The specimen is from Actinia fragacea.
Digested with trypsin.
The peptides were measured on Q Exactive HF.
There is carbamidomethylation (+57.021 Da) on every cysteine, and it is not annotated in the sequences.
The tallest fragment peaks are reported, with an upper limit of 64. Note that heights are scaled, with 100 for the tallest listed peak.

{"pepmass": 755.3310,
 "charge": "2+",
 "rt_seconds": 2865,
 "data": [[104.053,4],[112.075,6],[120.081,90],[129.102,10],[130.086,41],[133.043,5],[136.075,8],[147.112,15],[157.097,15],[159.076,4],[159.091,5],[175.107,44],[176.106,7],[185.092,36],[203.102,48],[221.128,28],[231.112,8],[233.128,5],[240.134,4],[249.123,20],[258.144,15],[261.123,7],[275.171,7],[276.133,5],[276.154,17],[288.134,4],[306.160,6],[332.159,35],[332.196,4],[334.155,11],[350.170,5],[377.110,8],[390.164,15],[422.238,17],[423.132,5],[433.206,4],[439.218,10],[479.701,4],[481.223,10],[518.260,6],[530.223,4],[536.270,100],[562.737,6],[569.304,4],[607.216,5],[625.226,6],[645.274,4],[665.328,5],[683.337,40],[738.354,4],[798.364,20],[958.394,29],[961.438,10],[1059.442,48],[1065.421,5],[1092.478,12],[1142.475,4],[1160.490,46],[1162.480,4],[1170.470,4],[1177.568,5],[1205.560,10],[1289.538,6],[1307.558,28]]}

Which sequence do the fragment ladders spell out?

Charge 2+ and m/z 755.3310 put the neutral mass of the precursor at 1508.647 Da.

y-ion series, C-terminus onward, starting at 19.018 (water plus a proton):
y1 147.112: +128.094 = K
y2 276.154: +129.042 = E
y3 439.218: +163.064 = Y
y4 536.270: +97.052 = P
y5 683.337: +147.067 = F
y6 798.364: +115.027 = D
y7 958.394: +160.030 = C(+57.02)
y8 1059.442: +101.048 = T
y9 1160.490: +101.048 = T
y10 1307.558: +147.068 = F
The whole peptide (MH+) lies 202.10 above the last y ion, matching perhaps A + M, or T + T (order unknown)

b series, N-terminal residue first, counted from a proton (1.007):
b2 203.102: +202.095 = perhaps A + M, or T + T (order unknown)
b3 350.170: +147.068 = F

Combined: <202.095>FTTCDFPYEK. These steps give only the mass of each gap.

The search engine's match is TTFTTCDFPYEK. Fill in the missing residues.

202.095 Da is TT, whose residues add up to 202.095.
Whole peptide: calculated 1508.649 Da, measured 1508.647.

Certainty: almost certain
Fragment assignments:
536.270,y4
120.081,imm. F
1059.442,y8
203.102,b2
1160.490,y9
175.107,a2
130.086,y1-NH3
683.337,y5
185.092,b2-H2O
332.159,b3-H2O
958.394,y7
221.128,int TF-CO
1307.558,y10
798.364,y6
249.123,int TF
276.154,y2
390.164,int PYE
258.144,y2-H2O
147.112,y1
129.102,y1-H2O
439.218,y3
231.112,int TF-H2O
377.110,int TCD
136.075,imm. Y
261.123,int PY
1289.538,y10-H2O
518.260,y4-H2O
350.170,b3
133.043,imm. C(cam)
665.328,y5-H2O
423.132,int CDF
233.128,int PY-CO
1142.475,y9-H2O
530.223,y8 2+
479.701,y7 2+
433.206,b4-H2O
645.274,y10-H2O 2+